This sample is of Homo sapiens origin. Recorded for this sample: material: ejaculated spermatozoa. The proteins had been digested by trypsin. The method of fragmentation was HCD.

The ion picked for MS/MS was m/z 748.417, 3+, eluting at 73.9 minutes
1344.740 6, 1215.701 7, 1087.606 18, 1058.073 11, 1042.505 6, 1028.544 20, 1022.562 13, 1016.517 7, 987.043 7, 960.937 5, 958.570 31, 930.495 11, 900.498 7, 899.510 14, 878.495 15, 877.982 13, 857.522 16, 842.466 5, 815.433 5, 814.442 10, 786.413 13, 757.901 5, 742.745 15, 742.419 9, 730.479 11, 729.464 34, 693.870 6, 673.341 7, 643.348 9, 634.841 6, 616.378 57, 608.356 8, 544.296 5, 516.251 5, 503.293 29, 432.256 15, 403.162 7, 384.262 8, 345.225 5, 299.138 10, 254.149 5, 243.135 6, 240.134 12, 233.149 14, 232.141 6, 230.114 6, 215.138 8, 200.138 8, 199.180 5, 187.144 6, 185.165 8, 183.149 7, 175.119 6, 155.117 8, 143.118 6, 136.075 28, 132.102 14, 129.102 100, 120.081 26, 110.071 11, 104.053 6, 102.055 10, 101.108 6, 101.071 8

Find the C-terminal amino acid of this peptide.
Arginine [R].

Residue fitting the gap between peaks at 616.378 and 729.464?
A difference of 113.086 is observed; it matches leucine or isoleucine (L/I), residue mass 113.084.

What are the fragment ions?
{"101.07": "imm(Q)", "101.11": "a1", "102.06": "imm(E)", "175.12": "y1", "200.14": "b2", "215.14": "internal EL-CO", "230.11": "internal TQ", "232.14": "y2", "243.14": "internal EL", "254.15": "b3-NH3", "345.23": "y3", "384.26": "b4", "403.16": "internal LC(cam)E", "432.26": "y4", "503.29": "y5", "516.25": "internal LC(cam)EL", "544.30": "b5", "608.36": "y11 2+", "616.38": "y6", "634.84": "b11-NH3 2+", "643.35": "b11 2+", "673.34": "b6", "693.87": "b12 2+", "729.46": "y7", "742.42": "p-H2O 3+", "742.75": "p-NH3 3+", "757.90": "b13 2+", "786.41": "b7", "814.44": "b14 2+", "857.52": "y8", "899.51": "b8", "930.50": "y16 2+", "958.57": "y9", "987.04": "y17 2+", "1022.56": "y18 2+", "1028.54": "b9", "1058.07": "y19 2+", "1087.61": "y10", "1215.70": "y11", "1344.74": "y12"}

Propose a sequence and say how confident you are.
- KAALC(cam)ELLEKETQIIASIGR (prob. 0.99)

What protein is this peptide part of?
IQ motif and ubiquitin-like domain-containing protein (IQUB, Q8NA54), residues 431 to 450.

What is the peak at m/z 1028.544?
Ion: b9. m/z: 1028.544. Corresponds to the first 9 residues (KAALCELLE), charge 1+.